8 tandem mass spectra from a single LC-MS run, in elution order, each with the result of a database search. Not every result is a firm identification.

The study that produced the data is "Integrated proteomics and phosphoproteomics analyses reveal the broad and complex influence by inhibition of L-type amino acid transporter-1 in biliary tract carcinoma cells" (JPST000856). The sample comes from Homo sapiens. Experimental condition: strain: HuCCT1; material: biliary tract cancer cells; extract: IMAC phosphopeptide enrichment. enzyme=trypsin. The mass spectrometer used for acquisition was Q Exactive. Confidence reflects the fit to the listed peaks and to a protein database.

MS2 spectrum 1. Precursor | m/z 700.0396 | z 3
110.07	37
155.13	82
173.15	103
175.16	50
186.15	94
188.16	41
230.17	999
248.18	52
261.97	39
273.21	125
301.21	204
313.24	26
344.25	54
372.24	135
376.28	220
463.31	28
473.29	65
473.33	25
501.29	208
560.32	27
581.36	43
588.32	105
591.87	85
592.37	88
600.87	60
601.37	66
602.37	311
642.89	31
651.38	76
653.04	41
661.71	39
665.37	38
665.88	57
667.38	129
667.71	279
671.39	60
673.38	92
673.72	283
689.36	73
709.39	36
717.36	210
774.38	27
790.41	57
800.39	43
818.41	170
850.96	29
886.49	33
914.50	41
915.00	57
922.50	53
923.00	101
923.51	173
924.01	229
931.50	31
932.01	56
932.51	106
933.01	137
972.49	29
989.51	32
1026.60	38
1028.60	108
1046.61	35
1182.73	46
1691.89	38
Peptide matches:
1. [TMT6plex]-AAESETPGK[TMT6plex]S[Phospho]PEK[TMT6plex], probability 99%
Explained peaks:
376.28: y1
602.37: y3
301.21: b1
372.24: b2
501.29: b3
588.32: b4
717.36: b5
818.41: b6
972.49: b8
665.37: b9^2
671.39: y4-H3PO4
1182.73: y7-H3PO4
591.87: y7-H3PO4^2
790.41: y10-H2O^2
800.39: b6-H2O
273.21: a1
344.25: a2
473.29: a3
560.32: a4
667.38: precursor-H3PO4^3
230.17: whole tag
592.37: y7-H3PO4^2 isotope
665.88: b9^2 isotope
667.71: precursor-H3PO4^3 isotope

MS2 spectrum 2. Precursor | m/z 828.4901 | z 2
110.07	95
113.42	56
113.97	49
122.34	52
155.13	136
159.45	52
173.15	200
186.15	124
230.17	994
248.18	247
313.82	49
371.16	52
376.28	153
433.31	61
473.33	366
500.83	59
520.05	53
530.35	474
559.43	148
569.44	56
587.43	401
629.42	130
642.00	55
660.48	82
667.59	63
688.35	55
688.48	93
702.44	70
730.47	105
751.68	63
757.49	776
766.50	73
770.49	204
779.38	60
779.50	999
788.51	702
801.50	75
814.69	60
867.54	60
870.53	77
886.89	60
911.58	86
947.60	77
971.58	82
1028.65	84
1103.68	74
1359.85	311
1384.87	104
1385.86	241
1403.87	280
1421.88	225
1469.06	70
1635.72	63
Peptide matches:
1. [TMT6plex]-K[TMT6plex]TS[Phospho]ATVGPK[TMT6plex], probability 99%
Explained peaks:
376.28: y1
473.33: y2
530.35: y3
629.42: y4
730.47: y5
801.50: y6
587.43: b1
688.48: b2
870.53: y7-H3PO4
971.58: y8-H3PO4
1028.65: b6-H3PO4
559.43: a1
660.48: a2
779.50: precursor-H3PO4^2
230.17: whole tag

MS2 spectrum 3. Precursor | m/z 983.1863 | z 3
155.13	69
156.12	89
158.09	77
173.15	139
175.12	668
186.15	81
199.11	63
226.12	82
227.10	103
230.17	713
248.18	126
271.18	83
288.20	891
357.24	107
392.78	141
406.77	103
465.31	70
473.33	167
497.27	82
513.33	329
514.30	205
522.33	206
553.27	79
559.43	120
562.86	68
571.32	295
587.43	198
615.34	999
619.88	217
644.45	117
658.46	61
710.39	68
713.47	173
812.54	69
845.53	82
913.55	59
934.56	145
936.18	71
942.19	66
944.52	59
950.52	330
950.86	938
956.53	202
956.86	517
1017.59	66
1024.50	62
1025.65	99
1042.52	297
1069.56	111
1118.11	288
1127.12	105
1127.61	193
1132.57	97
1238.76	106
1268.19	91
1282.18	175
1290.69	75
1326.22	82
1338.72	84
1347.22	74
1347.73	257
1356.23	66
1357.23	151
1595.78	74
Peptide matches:
1. [TMT6plex]-K[TMT6plex]GS[Phospho]VVNVNPTNTRPQSDTPEIR, probability 99%
Explained peaks:
175.12: y1
288.20: y2
514.30: y4
615.34: y5
1042.52: y9
587.43: b1
644.45: b2
158.09: y1-NH3
271.18: y2-NH3
497.27: y4-NH3
1024.50: y9-H2O
713.47: b3-H3PO4
357.24: b3-H3PO4^2
812.54: b4-H3PO4
406.77: b4-H3PO4^2
1025.65: b6-H3PO4
513.33: b6-H3PO4^2
562.86: b7-H3PO4^2
1238.76: b8-H3PO4
619.88: b8-H3PO4^2
944.52: b13-H2O^2
1118.11: b17-H3PO4^2
559.43: a1
950.52: precursor-H3PO4^3
199.11: internal-PT
226.12: internal-PQ
227.10: internal-PE
230.17: whole tag
950.86: precursor-H3PO4^3 isotope

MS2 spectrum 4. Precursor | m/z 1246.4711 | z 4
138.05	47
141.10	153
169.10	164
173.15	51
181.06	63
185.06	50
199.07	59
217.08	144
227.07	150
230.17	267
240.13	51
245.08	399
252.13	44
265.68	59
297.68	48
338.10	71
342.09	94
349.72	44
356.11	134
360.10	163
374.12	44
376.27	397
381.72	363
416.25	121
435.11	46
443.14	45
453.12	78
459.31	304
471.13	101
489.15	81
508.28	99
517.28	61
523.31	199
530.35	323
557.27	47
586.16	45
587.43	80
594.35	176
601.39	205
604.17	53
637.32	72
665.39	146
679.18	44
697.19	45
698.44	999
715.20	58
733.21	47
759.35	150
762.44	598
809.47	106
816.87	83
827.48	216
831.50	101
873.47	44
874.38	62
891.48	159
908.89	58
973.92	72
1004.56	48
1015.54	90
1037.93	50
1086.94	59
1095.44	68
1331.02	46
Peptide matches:
1. [TMT6plex]-K[TMT6plex]EDS[Phospho]DEEEDDDS[Phospho]EEDEEDDEDEDEDEDEIEPAAM[Oxidation]K[TMT6plex], probability 90%
Explained peaks:
376.27: y1
523.31: y2
594.35: y3
297.68: y3^2
665.39: y4
762.44: y5
381.72: y5^2
891.48: y6
1004.56: y7
587.43: b1
831.50: b3
416.25: b3^2
557.27: b5^2
459.31: y2-CH4SO
530.35: y3-CH4SO
265.68: y3-CH4SO^2
601.39: y4-CH4SO
698.44: y5-CH4SO
349.72: y5-CH4SO^2
827.48: y6-CH4SO
873.47: y6-H2O
1015.54: b5-H3PO4
508.28: b5-H3PO4^2
637.32: b7-H3PO4^2
759.35: b9-H3PO4^2
816.87: b10-H3PO4^2
874.38: b11-H3PO4^2
240.13: internal-PAA
342.09: internal-EDD-H2O
356.11: internal-DEE-H2O
360.10: internal-EDD
374.12: internal-DEE
489.15: internal-EEDD
230.17: whole tag

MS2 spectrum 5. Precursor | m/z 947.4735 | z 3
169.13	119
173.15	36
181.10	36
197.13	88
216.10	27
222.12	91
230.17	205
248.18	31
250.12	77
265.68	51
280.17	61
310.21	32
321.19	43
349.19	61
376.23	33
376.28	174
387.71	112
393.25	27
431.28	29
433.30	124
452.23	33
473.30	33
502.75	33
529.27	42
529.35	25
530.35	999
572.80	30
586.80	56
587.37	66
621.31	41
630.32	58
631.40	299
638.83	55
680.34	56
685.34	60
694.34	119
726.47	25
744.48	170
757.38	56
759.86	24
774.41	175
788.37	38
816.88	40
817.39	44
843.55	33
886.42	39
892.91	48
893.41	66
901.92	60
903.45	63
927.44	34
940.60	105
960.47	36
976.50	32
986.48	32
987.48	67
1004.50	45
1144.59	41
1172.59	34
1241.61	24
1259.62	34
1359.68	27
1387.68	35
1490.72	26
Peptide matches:
1. [TMT6plex]-SRWDETPASQMGGST[Phospho]PVLTPGK[TMT6plex], probability 75%
2. [TMT6plex]-SRWDETPASQMGGS[Phospho]TPVLTPGK[TMT6plex], probability 20%
Explained peaks for the leading candidate:
376.28: y1
433.30: y2
530.35: y3
265.68: y3^2
631.40: y4
744.48: y5
843.55: y6
940.60: y7
473.30: b2
774.41: b4
387.71: b4^2
903.45: b5
452.23: b5^2
1004.50: b6
502.75: b6^2
1172.59: b8
586.80: b8^2
1259.62: b9
630.32: b9^2
1387.68: b10
694.34: b10^2
759.86: b11^2
788.37: b12^2
816.88: b13^2
726.47: y5-H2O
960.47: y17-H2O^2
321.19: b3-H2O^2
757.38: b4-NH3
886.42: b5-NH3
986.48: b6-H2O
987.48: b6-NH3
1241.61: b9-H2O
621.31: b9-H2O^2
685.34: b10-H2O^2
901.92: b15-H3PO4^2
976.50: a6
1144.59: a8
1359.68: a10
169.13: internal-PV-CO
197.13: internal-PV
216.10: internal-SQ
310.21: internal-PVL
230.17: whole tag
817.39: b13^2 isotope

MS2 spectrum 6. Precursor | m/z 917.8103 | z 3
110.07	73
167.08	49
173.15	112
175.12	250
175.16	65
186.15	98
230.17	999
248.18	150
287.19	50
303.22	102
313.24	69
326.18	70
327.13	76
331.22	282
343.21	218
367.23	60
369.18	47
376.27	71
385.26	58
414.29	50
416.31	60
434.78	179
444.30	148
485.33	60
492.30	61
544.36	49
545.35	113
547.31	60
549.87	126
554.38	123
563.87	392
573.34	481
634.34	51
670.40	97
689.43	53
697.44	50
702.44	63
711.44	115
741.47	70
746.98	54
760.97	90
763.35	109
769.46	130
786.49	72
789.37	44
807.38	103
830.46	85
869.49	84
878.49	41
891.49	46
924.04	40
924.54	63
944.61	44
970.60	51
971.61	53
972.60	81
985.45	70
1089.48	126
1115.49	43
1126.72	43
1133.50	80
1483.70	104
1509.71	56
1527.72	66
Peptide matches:
1. [TMT6plex]-TLEPVK[TMT6plex]PPTVPNDYMTS[Phospho]PAR, probability 85%
2. [TMT6plex]-TLEPVK[TMT6plex]PPTVPNDYMT[Phospho]SPAR, probability 10%
Explained peaks for the leading candidate:
175.12: y1
343.21: y3
331.22: b1
444.30: b2
573.34: b3
670.40: b4
769.46: b5
1126.72: b6
563.87: b6^2
711.44: b9^2
760.97: b10^2
924.04: b13^2
326.18: y3-NH3
807.38: y7-H3PO4
1133.50: y10-H3PO4
1527.72: y14-H3PO4
702.44: b9-H2O^2
303.22: a1
416.31: a2
545.35: a3
741.47: a5
327.13: internal-PND
554.38: internal-PVK[TMT6plex]
230.17: whole tag
924.54: b13^2 isotope

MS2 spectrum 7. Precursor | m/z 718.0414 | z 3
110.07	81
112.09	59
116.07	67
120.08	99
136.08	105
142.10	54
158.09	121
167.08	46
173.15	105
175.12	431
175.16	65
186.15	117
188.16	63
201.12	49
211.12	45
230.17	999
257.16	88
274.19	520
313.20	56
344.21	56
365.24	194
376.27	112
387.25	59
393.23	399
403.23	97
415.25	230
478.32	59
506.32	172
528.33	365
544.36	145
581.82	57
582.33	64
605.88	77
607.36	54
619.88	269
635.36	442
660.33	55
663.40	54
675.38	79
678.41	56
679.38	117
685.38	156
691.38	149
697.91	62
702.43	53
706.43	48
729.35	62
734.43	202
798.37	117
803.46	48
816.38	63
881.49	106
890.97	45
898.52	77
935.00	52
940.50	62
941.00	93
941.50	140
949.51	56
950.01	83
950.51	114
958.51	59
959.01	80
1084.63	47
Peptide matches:
1. [TMT6plex]-YIEVFK[TMT6plex]SS[Phospho]QEEVR, probability 95%
Explained peaks:
175.12: y1
274.19: y2
403.23: y3
660.33: y5
393.23: b1
506.32: b2
635.36: b3
734.43: b4
881.49: b5
619.88: b6^2
663.40: b7^2
158.09: y1-NH3
257.16: y2-NH3
729.35: y6-H3PO4
816.38: y7-H3PO4
697.91: b8-H3PO4^2
890.97: b11-H3PO4^2
365.24: a1
478.32: a2
607.36: a3
706.43: a4
685.38: precursor-H3PO4^3
112.09: imm R-NH3
120.08: imm F
136.08: imm Y
230.17: whole tag

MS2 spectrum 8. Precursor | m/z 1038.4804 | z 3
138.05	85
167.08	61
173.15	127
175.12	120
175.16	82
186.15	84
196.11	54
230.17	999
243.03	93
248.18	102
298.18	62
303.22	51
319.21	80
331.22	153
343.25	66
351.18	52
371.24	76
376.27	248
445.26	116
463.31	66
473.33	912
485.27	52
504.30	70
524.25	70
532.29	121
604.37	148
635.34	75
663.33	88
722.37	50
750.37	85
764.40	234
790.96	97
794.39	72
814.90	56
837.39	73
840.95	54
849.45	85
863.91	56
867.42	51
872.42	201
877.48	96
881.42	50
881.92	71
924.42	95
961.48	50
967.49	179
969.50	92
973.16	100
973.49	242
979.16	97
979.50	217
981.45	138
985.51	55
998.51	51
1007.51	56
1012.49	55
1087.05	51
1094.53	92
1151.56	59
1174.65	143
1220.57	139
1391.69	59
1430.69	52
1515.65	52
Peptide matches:
1. [TMT6plex]-TNSMSSSGLGS[Phospho]PNRSS[Phospho]PSIIC[Carbamidomethyl]MPK[TMT6plex], probability 80%
2. [TMT6plex]-TNSMSSSGLGS[Phospho]PNRS[Phospho]SPSIIC[Carbamidomethyl]MPK[TMT6plex], probability 15%
Explained peaks for the leading candidate:
376.27: y1
473.33: y2
604.37: y3
764.40: y4
877.48: y5
1174.65: y8
331.22: b1
445.26: b2
532.29: b3
663.33: b4
750.37: b5
837.39: b6
924.42: b7
981.45: b8
1094.53: b9
1151.56: b10
849.45: y13-H3PO4^2
1220.57: b11-H3PO4
794.39: b14-H3PO4^2
303.22: a1
504.30: a3
635.34: a4
722.37: a5
298.18: internal-PSI
230.17: whole tag